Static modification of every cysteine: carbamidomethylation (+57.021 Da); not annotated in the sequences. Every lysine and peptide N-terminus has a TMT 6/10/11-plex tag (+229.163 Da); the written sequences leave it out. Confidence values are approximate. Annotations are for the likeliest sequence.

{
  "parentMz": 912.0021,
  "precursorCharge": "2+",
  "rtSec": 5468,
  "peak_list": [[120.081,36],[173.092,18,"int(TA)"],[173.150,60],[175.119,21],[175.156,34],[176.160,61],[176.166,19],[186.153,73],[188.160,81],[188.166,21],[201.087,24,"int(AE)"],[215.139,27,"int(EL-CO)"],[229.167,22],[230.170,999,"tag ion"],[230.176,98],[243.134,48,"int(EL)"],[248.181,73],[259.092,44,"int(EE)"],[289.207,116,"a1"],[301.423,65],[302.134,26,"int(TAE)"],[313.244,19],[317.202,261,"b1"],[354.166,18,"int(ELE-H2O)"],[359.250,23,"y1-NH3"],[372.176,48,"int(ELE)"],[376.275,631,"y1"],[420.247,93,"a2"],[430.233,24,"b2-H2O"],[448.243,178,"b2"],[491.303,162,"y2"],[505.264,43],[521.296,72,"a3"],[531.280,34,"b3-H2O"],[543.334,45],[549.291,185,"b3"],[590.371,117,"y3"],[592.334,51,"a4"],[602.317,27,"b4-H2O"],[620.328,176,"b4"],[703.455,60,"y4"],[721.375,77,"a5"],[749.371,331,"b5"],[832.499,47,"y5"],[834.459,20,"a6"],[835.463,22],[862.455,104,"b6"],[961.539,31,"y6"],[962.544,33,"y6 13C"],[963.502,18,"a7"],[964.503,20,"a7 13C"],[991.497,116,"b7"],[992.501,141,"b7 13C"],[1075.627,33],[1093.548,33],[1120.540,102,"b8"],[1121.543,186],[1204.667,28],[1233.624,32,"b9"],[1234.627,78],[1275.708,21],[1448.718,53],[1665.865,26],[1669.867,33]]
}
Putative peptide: SMTAELEELVDK
Match probability: 99%
Modifications: only the fixed ones; Molecular formula: C73[13C]8H137N15[15N]2O27S; Mass error: +5.3 ppm; Cleavages seen: 11 of 11; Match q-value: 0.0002; Measured neutral mass: 1821.990 Da; Stretches of unproven order: none

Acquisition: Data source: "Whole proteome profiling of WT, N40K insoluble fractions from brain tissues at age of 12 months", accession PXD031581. Sample species: Mus musculus. Experimental condition: run type: fraction series; material: hippocampus; time: 12 months of age; extract: RIPA-insoluble fraction (8 M urea, 2% SDS); tmt mix: wild type and N40K transgenic; fraction: 36. Digestion was done with trypsin. Instrument: Q Exactive HF (fragmentation by HCD).